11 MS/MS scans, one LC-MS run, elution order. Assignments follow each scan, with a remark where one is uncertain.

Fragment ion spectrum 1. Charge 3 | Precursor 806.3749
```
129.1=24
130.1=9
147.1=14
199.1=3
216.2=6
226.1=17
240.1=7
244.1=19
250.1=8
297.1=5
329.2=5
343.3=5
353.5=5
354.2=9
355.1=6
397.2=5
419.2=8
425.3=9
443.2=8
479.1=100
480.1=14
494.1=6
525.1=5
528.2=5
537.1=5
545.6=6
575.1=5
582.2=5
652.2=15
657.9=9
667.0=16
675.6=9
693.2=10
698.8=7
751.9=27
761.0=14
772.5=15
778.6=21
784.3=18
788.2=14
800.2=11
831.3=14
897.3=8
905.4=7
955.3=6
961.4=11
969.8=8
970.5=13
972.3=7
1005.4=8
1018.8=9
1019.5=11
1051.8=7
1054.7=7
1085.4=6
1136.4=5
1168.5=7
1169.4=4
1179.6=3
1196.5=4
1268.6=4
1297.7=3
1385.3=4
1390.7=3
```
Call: ENAGAAEKPITIHSTPEGC(+31.99)SAACK
Assignment confidence: 30%
Could also be: none
Ions assigned: 129.1 (y(1)-18) | 147.1 (y(1)) | 216.2 (a(2)) | 226.1 (b(2)-18) | 240.1 (y(5)^2+) | 244.1 (b(2)) | 250.1 (y(2)) | 297.1 (b(3)-18) | 354.2 (b(4)-18) | 425.3 (b(5)-18) | 443.2 (b(5)) | 479.1 (y(5)) | 480.1 (y(5) M+1) | 657.9 (b(13)-18^2+) | 667.0 (b(13)^2+) | 751.9 (b(15)-18^2+ or b(23)-18^3+) | 761.0 (b(15)^2+) | 800.2 (y(8)) | 897.3 (y(9)) | 961.4 (b(19)-17^2+ or b(19)-18^2+) | 969.8 (b(19)^2+) | 1085.4 (y(11))

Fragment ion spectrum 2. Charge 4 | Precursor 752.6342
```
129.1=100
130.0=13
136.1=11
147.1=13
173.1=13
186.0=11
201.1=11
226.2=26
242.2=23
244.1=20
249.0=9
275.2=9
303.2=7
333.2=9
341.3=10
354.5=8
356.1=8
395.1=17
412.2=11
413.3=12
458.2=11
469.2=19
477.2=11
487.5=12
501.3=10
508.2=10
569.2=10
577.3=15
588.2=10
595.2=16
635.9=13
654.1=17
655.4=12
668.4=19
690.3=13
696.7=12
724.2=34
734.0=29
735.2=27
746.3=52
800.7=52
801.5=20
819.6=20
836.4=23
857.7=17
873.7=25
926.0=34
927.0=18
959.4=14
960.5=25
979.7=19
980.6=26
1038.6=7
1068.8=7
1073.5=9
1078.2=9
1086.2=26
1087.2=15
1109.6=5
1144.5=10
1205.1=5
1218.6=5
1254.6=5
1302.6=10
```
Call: EHQLSLQPCQENPPAHEVQSVSVPKPK picked at isotope +1
Assignment confidence: 98%
Could also be: none
Theoretical neutral mass: 3005.5029 Da | Organism: Xenopus laevis | Residues whose order the peaks leave open: E1-Q3, P8-E11, P13-E17, V18-V21, S22-V23, P24-K25
Ions assigned: 129.1 (y(1)-18) | 147.1 (y(1)) | 244.1 (y(2)) | 249.0 (b(2)-18) | 354.5 (b(6)^2+) | 395.1 (b(3)) | 469.2 (y(4)) | 508.2 (b(4)) | 577.3 (b(5)-18) | 595.2 (b(5)) | 655.4 (y(6)) | 690.3 (b(6)-18) | 724.2 (y(20)^3+) | 800.7 (y(15)^2+) | 836.4 (b(7)) | 857.7 (y(16)^2+) | 1068.8 (y(10)) | 1086.2 (y(20)^2+)

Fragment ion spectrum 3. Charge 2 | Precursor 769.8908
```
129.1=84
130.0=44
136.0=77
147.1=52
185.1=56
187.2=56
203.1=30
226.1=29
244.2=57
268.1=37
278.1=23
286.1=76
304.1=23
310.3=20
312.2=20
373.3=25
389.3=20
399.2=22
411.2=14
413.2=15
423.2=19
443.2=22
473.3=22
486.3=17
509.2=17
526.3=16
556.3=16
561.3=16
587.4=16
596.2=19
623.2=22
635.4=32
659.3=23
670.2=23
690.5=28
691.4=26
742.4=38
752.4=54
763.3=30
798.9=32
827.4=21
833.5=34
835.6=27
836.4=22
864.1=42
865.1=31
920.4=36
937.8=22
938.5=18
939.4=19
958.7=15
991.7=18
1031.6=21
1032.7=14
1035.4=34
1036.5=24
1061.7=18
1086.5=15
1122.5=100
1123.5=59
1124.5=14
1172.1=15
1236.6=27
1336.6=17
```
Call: TTTLSN(+0.98)SAASNLVMK
Assignment confidence: 98%
Could also be: none
Theoretical neutral mass: 1537.7658 Da | Mass error: +0.8 ppm | Organism: Xenopus laevis | Residues whose order the peaks leave open: S10-V13
Ions assigned: 129.1 (y(1)-18) | 147.1 (y(1)) | 185.1 (b(2)-18) | 203.1 (b(2)) | 278.1 (y(2)) | 286.1 (b(3)-18) | 304.1 (b(3)) | 389.3 (a(4)) | 399.2 (b(4)-18) | 473.3 (y(4)-17) | 486.3 (b(5)-18) | 587.4 (y(5)-17) | 691.4 (y(6)) | 833.5 (y(8)) | 920.4 (y(9)) | 1035.4 (y(10)) | 1036.5 (y(10) M+1) | 1122.5 (y(11)) | 1123.5 (y(11) M+1) | 1336.6 (y(13))

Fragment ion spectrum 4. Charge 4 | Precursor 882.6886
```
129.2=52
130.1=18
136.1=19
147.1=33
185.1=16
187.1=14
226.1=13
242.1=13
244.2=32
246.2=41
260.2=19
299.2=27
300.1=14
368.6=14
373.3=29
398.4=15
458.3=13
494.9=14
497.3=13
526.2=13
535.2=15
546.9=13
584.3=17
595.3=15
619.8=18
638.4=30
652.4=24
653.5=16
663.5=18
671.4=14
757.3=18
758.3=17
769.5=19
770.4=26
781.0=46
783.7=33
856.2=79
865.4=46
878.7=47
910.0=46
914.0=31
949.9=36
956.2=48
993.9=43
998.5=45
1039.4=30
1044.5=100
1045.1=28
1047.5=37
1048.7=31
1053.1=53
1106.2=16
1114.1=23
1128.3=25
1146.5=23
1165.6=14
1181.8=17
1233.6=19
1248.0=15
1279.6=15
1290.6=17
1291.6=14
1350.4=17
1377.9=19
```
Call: LANVHQATSEN(+0.98)HEQAADPAIQALESRQEDILK
Assignment confidence: 45%
Could also be: LANVHQATSENHEQAADPAIQ(+0.98)ALESRQEDILK (prob. 15%); LANVHQATSENHEQ(+0.98)AADPAIQALESRQEDILK (prob. 15%); LANVHQ(+0.98)ATSENHEQAADPAIQALESRQEDILK (prob. 5%)
The peaks do not settle the modification site.
Ions assigned under the best match: 129.2 (y(1)-18) | 147.1 (y(1)) | 185.1 (b(2)) | 187.1 (y(3)^2+) | 242.1 (y(2)-18) | 260.2 (y(2)) | 299.2 (b(3)) | 373.3 (y(3)) | 398.4 (b(4)) | 494.9 (y(8)^2+) | 526.2 (b(10)^2+) | 535.2 (b(5)) | 652.4 (b(12)^2+) | 663.5 (b(6)) | 781.0 (b(14)^2+) | 856.2 (y(15)^2+) | 914.0 (y(16)^2+) | 956.2 (y(26)^3+) | 993.9 (b(19)^2+) | 998.5 (y(27)^3+) | 1044.5 (y(28)^3+) | 1114.1 (b(21)^2+) | 1181.8 (y(21)^2+)

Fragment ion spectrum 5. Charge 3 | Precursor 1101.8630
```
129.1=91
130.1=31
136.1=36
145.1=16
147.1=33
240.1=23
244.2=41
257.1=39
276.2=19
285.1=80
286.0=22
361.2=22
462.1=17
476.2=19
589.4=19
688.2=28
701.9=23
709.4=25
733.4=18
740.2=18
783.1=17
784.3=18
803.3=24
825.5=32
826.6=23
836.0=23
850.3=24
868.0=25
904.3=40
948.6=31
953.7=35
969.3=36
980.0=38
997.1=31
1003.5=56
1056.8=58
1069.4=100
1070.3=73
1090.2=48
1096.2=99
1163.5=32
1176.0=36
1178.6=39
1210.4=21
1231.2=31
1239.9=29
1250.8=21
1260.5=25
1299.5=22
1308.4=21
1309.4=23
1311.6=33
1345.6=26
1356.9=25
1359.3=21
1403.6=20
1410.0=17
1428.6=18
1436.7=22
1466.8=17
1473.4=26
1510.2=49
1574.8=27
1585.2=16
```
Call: HFGAEYKDTHTDYSGQGVDQLQHVIDTIK picked at isotope +1
Assignment confidence: 95%
Could also be: none
Theoretical neutral mass: 3301.5640 Da | Organism: Xenopus laevis | Residues whose order the peaks leave open: H1-F2, G3-D12, Y13-Q16, G17-L21, T27-I28
Ions assigned: 129.1 (y(1)-18) | 136.1 (immonium Y) | 147.1 (y(1)) | 257.1 (a(2)) | 285.1 (b(2)) | 361.2 (y(3)) | 476.2 (y(4)) | 589.4 (y(5)) | 688.2 (y(6) or b(6)-17) | 701.9 (b(12)^2+) | 733.4 (y(13)^2+) | 784.3 (b(21)^3+) | 825.5 (y(7)) | 953.7 (y(8)) | 1176.0 (b(21)^2+) | 1239.9 (b(22)^2+) | 1308.4 (b(23)^2+) | 1436.7 (y(25)-18^2+) | 1510.2 (y(27)^2+)

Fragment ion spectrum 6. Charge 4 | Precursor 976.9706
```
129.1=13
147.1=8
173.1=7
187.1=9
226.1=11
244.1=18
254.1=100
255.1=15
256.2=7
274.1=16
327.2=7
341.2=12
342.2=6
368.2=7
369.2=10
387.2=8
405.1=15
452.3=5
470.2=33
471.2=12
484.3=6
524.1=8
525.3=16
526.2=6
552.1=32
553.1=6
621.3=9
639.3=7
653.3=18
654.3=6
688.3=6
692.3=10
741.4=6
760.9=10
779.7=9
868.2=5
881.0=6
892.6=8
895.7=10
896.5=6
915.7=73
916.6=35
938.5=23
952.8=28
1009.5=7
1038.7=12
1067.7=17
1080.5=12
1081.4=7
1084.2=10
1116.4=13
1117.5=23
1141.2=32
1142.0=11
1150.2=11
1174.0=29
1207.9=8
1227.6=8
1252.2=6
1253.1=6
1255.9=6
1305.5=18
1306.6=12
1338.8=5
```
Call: ADSIATFSFGNRETAPTKT(+79.97)PPDSKPQAAPTFNFGQK
Assignment confidence: 25%
Could also be: ADSIAT(+79.97)FSFGNRETAPTKTPPDSKPQAAPTFNFGQK (prob. 25%); ADSIATFS(+79.97)FGNRETAPTKTPPDSKPQAAPTFNFGQK (prob. 10%); ADSIATFSFGNRETAPT(+79.97)KTPPDSKPQAAPTFNFGQK (prob. 10%)
The peaks do not settle the modification site.
Ions assigned under the best match: 129.1 (y(1)-18) | 147.1 (y(1)) | 187.1 (b(2)) | 274.1 (b(3)) | 369.2 (b(4)-18) | 387.2 (b(4)) | 470.2 (y(8)^2+) | 653.3 (y(12)^2+) | 688.3 (b(7)-18) | 760.9 (y(14)^2+) | 779.7 (y(21)^3+) | 915.7 (y(17)^2+) | 938.5 (y(8)) | 952.8 (p-98^4+) | 1009.5 (y(9)) | 1038.7 (b(19)^2+) | 1080.5 (y(10)) | 1081.4 (y(10) M+1) | 1116.4 (y(30)^3+) | 1141.2 (y(32)-98^3+) | 1150.2 (y(31)^3+) | 1227.6 (b(23)-18^2+) | 1305.5 (y(12)) | 1306.6 (y(12) M+1)

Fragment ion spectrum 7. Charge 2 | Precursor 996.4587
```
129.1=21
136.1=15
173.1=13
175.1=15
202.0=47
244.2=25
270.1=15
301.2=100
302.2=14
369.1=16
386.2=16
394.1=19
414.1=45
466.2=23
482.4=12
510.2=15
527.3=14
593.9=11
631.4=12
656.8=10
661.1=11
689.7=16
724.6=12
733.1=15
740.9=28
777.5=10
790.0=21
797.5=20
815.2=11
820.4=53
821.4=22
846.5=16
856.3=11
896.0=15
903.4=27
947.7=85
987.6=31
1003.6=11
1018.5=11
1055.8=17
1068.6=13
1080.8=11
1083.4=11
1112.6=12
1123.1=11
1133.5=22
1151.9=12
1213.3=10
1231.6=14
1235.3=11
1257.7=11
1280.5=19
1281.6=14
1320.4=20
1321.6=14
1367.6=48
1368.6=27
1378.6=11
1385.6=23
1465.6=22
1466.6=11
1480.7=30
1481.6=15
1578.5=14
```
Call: SNVLLSFDDT(+79.97)PEKGSFR
Assignment confidence: 98%
Could also be: none
Theoretical neutral mass: 1990.9037 Da | Mass error: -0.4 ppm | Organism: Xenopus laevis | Residues whose order the peaks leave open: S1-N2, F7-T10, P11-K13, G14-F16
Ions assigned: 175.1 (y(1)) | 202.0 (b(2)) | 301.2 (b(3)) | 386.2 (a(4)) | 414.1 (b(4)) | 466.2 (y(4)) | 510.2 (b(5)-17) | 527.3 (b(5)) | 689.7 (y(11)^2+) | 740.9 (y(13)-98^2+) | 790.0 (y(13)^2+) | 797.5 (y(14)-98^2+) | 820.4 (y(7)) | 821.4 (y(7) M+1) | 846.5 (y(14)^2+) | 896.0 (y(15)^2+) | 903.4 (y(8)-98) | 947.7 (p-98^2+) | 987.6 (p-18^2+) | 1018.5 (y(9)-98) | 1133.5 (y(10)-98) | 1280.5 (y(11)-98) | 1281.6 (y(11)-98 M+1) | 1367.6 (y(12)-98) | 1368.6 (y(12)-98 M+1) | 1378.6 (y(11)) | 1465.6 (y(12)) | 1466.6 (y(12) M+1) | 1480.7 (y(13)-98) | 1481.6 (y(13)-98 M+1) | 1578.5 (y(13))

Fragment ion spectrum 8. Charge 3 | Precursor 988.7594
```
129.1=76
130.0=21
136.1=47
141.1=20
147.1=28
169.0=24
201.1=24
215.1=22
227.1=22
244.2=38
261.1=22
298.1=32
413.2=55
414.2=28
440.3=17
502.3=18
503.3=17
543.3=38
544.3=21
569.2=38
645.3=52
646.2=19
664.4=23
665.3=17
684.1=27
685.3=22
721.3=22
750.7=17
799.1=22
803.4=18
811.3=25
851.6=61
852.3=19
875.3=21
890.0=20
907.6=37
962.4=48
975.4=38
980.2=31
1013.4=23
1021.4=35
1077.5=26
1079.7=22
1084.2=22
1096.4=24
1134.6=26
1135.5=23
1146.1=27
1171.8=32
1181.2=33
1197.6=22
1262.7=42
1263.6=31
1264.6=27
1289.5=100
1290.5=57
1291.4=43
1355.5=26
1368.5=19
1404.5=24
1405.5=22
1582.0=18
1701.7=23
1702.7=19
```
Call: IDKGEPYMSIQPAEDPDDYDDGFSMK picked at isotope +1
Assignment confidence: 99%
Could also be: none
Theoretical neutral mass: 2962.2525 Da | Residues whose order the peaks leave open: I1-D2, K3-E5, P6-Y7, M8-S9, P12-E14, P16-D17, Y19-D21, G22-M25
Ions assigned: 129.1 (y(1)-18) | 136.1 (immonium Y) | 147.1 (y(1)) | 201.1 (a(2)) | 261.1 (y(2)-17) | 543.3 (b(5)) | 569.2 (y(5)) | 645.3 (y(11)^2+) | 803.4 (b(7)) | 851.6 (y(15)^2+) | 962.4 (y(8)) | 1021.4 (b(9)) | 1077.5 (y(9)) | 1134.6 (b(10)) | 1135.5 (b(10) M+1) | 1262.7 (b(11)) | 1263.6 (b(11) M+1) | 1289.5 (y(11)) | 1290.5 (y(11) M+1) | 1368.5 (y(24)^2+) | 1404.5 (y(12)) | 1405.5 (y(12) M+1) | 1701.7 (y(15)) | 1702.7 (y(15) M+1)

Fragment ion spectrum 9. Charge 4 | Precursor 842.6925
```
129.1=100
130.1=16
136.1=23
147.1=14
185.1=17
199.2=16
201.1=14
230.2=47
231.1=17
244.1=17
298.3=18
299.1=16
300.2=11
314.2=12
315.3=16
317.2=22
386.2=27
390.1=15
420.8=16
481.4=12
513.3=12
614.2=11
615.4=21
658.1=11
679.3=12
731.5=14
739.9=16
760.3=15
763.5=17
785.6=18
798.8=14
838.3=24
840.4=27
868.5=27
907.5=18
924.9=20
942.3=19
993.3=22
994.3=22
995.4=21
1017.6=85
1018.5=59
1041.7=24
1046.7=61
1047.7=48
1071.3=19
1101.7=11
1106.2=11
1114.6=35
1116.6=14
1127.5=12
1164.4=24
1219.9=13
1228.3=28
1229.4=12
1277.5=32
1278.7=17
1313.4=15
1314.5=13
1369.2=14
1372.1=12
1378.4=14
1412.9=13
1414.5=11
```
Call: TKSPEAQAVEVLQHLVQDTQQHIREDAPAK picked at isotope +1
Assignment confidence: 99%
Could also be: none
Theoretical neutral mass: 3365.7328 Da | Residues whose order the peaks leave open: T1-K2, P4-E5, V11-H14, V16-R24, E25-D26, P28-A29
Ions assigned: 129.1 (y(1)-18) | 147.1 (y(1)) | 201.1 (y(2)-17) | 230.2 (b(2)) | 298.3 (y(3)-17) | 315.3 (y(3)) | 317.2 (b(3)) | 386.2 (y(4)) | 614.2 (b(6)) | 838.3 (p-18^4+) | 868.5 (y(15)^2+) | 924.9 (y(16)^2+) | 1017.6 (y(27)^3+) | 1041.7 (b(10)) | 1046.7 (y(28)^3+) | 1228.3 (y(21)^2+) | 1277.5 (y(22)^2+) | 1313.4 (y(23)^2+) | 1369.2 (b(24)^2+) | 1412.9 (y(25)^2+)

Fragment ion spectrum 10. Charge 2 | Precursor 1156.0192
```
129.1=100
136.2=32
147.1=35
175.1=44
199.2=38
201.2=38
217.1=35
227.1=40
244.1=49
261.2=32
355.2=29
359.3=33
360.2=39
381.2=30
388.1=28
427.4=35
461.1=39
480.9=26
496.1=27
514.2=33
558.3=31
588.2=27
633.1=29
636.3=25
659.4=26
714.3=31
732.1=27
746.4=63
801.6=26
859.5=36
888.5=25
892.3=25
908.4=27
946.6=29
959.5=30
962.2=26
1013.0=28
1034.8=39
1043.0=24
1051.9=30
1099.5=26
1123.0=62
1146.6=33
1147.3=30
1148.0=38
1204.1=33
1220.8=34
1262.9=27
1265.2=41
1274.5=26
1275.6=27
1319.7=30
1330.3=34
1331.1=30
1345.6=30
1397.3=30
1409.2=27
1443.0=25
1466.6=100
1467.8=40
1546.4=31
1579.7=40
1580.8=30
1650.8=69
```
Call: TDEDAEAICS(-18.01)M(+15.99)CNALSTAQIVK
Assignment confidence: 85%
Could also be: none
Theoretical neutral mass: 2310.0178 Da | Mass error: +2.6 ppm | Residues whose order the peaks leave open: T1-D2, E3-D4, A5-E6, C9-A14, A18-Q19, I20-V21
Ions assigned: 129.1 (y(1)-18) | 147.1 (y(1)) | 217.1 (b(2)) | 359.3 (y(3)) | 461.1 (b(4)) | 558.3 (y(5)) | 633.1 (a(6)) | 659.4 (y(6)) | 714.3 (b(7)-18) | 732.1 (b(7)) | 746.4 (y(7)) | 859.5 (y(8)) | 1146.6 (p-18^2+) | 1148.0 (p-17^2+) | 1345.6 (y(13)-18) | 1466.6 (y(14)) | 1467.8 (y(14) M+1) | 1579.7 (y(15)) | 1580.8 (y(15) M+1) | 1650.8 (y(16))

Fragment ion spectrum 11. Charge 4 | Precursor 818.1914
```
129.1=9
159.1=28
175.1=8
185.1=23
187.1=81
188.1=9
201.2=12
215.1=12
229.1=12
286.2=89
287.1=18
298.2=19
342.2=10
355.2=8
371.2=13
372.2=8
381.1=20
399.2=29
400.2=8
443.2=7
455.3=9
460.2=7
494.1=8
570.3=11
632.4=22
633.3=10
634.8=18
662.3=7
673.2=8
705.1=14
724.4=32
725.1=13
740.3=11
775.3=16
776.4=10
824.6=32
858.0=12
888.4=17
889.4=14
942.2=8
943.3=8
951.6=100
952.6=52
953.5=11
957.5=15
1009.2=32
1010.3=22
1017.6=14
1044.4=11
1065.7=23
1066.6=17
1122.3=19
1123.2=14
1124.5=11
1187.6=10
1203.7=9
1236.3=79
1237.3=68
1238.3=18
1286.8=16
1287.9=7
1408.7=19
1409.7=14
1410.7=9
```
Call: SVVIPSLTPMLLDPTSAHPNLHLSDGLTSVR picked at isotope +2
Assignment confidence: 90%
Could also be: none
Theoretical neutral mass: 3266.7333 Da | Residues whose order the peaks leave open: S1-V2, P5-L7, P14-H18, P19-D25, G26-V30
Ions assigned: 159.1 (a(2)) | 175.1 (y(1)) | 187.1 (b(2)) | 286.2 (b(3)) | 371.2 (a(4)) | 399.2 (b(4)) | 400.2 (b(4) M+1) | 632.4 (y(6)) | 633.3 (y(6) M+1) | 634.8 (y(18)^3+) | 673.2 (y(19)^3+) | 824.6 (y(23)^3+) | 951.6 (y(18)^2+) | 957.5 (y(27)^3+) | 1009.2 (y(19)^2+) | 1065.7 (y(20)^2+) | 1122.3 (y(21)^2+) | 1187.6 (y(22)^2+) | 1236.3 (y(23)^2+) | 1286.8 (y(24)^2+) | 1408.7 (y(13)) | 1409.7 (y(13) M+1)

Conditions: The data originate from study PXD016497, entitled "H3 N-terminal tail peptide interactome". The biological source of the sample is Xenopus laevis. Conditions of this sample: material: egg extract; extract: biotinylated H3.3 N-terminal tail peptide pull-down, streptavidin beads. Cleavage enzyme: trypsin. Mass spectrometer: Orbitrap Fusion. Fragmentation method: HCD. Fragment m/z values are accurate only to about 0.5.